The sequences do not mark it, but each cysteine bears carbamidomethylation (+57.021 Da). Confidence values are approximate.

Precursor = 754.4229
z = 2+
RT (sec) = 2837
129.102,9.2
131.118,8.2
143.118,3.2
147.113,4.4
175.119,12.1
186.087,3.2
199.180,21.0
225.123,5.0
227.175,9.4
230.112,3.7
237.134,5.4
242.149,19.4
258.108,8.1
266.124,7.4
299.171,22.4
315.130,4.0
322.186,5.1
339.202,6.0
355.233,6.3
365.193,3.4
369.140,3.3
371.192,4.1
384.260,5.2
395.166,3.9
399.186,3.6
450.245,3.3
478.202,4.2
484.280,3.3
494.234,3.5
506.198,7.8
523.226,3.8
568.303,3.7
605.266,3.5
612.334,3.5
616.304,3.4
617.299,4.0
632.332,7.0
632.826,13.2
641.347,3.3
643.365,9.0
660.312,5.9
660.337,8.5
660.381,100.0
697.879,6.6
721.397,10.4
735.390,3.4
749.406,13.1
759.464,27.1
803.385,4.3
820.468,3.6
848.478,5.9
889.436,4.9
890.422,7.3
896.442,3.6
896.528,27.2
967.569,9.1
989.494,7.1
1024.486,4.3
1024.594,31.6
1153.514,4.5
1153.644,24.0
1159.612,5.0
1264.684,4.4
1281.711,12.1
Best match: LLQEGAHVPLQFR (prob. 0.99)
Mods: none
Molecular formula: C69H110N20O18
Explained intensity: 44%
Bonds covered: 9 of 12
Protein: Immunoglobulin superfamily member 1 (IGSF1, Q8N6C5)
Taxon: Homo sapiens
Assigned peaks:
175.119 y1
322.186 y2
450.245 y3
660.381 y5
697.879 y12++
227.175 b2
355.233 b3
484.280 b4
612.334 b6
568.303 y10-H2O++
632.332 y11-H2O++
632.826 y11-NH3++
199.180 a2
230.112 int(QE-CO)
237.134 int(HV)
242.149 int(LQ)
258.108 int(QE)
266.124 int(GAH)
315.130 int(QEG)
339.202 int(PLQ)
365.193 int(GAHV)
371.192 int(LQE)
395.166 int(EGAH)

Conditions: The sample was prepared from Homo sapiens. MS2 fragmentation method: HCD.